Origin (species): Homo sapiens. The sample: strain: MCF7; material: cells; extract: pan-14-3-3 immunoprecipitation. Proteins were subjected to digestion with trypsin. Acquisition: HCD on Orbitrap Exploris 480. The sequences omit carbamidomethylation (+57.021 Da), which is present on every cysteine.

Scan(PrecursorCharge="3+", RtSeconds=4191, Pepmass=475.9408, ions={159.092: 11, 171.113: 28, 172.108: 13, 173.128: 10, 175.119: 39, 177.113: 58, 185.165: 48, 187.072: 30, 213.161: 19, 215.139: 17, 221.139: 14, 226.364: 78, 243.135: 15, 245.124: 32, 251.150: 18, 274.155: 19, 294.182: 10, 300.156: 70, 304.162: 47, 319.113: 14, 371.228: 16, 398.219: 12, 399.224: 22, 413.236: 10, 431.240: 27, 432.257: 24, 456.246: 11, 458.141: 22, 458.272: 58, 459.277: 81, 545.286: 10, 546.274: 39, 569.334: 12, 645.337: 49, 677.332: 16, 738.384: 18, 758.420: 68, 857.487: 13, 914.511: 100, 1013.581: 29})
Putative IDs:
- IGELVGVLVN(+0.98)HFK 0.98
Modified residues: deamidation on N10
Chemical formula: C67H108N16O18
Precursor mass error: -1.5 ppm
Explained intensity: 39%
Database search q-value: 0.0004
Protein match: Unconventional myosin-Id (MYO1D, O94832)
Position in protein: 942-954
Residues whose order the peaks leave open: I1-G2, F12-K13
Fragment assignments:
mz,ion
171.113,b2+
294.182,y2+
300.156,b3+
399.224,int GELV
413.236,b4+
431.240,y3+
546.274,y4+
569.334,b6+
645.337,y5+
758.420,y6+
857.487,y7+
914.511,y8+
1013.581,y9+